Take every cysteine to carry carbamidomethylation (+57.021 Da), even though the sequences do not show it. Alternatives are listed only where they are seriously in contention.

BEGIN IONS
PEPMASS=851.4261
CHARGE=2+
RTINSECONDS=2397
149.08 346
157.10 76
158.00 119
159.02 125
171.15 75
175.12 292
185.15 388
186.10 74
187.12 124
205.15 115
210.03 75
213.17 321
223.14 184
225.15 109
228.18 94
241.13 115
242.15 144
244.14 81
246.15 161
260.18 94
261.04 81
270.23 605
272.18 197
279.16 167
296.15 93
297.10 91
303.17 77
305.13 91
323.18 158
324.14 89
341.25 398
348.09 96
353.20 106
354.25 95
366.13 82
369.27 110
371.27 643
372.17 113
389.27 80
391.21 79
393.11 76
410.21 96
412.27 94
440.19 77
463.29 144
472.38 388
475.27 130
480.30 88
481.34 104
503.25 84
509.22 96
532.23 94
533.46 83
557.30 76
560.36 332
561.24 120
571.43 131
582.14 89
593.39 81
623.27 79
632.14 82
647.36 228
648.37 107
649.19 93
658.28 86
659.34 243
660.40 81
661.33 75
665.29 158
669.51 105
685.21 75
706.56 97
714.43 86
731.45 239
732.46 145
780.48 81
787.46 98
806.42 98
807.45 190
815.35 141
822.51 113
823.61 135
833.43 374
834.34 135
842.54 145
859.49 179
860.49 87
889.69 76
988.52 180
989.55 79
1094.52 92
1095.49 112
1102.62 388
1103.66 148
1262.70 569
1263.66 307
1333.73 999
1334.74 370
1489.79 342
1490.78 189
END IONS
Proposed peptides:
* VLGVACNEQCVTPVR - almost certain, 99%
Modifications: only the fixed ones | Formula: C70H120N22O23S2 | Calculated monoisotopic mass: 1700.8338 Da | Error: +2.3 ppm | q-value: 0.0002 | Source protein: EF-hand domain-containing protein (Tb11.01.1210, Q383Y5) | Protein's organism: Trypanosoma brucei | Measured neutral mass: 1700.838 Da | Residues the ladder does not order: V1-L2, P13-V14
Fragment assignments:
157.10: y1-H2O
175.12: y1
185.15: a2
213.17: b2
242.15: a3
270.23: b3
353.20: y3-H2O
369.27: b4
371.27: y3
372.17: y3+i
412.27: a5
440.19: b5
472.38: y4
571.43: y5
714.43: b7
731.45: y6
732.46: y6+i
842.54: precursor-H2O²⁺
859.49: y7
860.49: y7+i
988.52: y8
989.55: y8+i
1102.62: y9
1103.66: y9+i
1262.70: y10
1263.66: y10+i
1333.73: y11
1334.74: y11+i
1489.79: y13
1490.78: y13+i

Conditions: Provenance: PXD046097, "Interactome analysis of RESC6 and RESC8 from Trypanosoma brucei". organism=Trypanosoma brucei. The study asks how the organizer protein RESC14 shapes protein interactions within the RNA editing substrate binding complex in Trypanosoma brucei mitochondria. RESC6 and RESC8 were TurboID-tagged in a RESC14 RNAi background, biotinylated mitochondrial proteins were pulled down with streptavidin, and the parental 29-13 cells served as the negative control. Conditions of this sample: strain: procyclic form 29-13; material: mitochondrial extract; extract: streptavidin pulldown of biotinylated proteins; genotype: RESC8-TurboID, RESC14 RNAi. Digestion was done with trypsin. The peptide ions were fragmented by HCD; the mass spectrometer was Orbitrap Fusion Lumos. Low-resolution MS/MS; allow 0.5 m/z on fragment masses.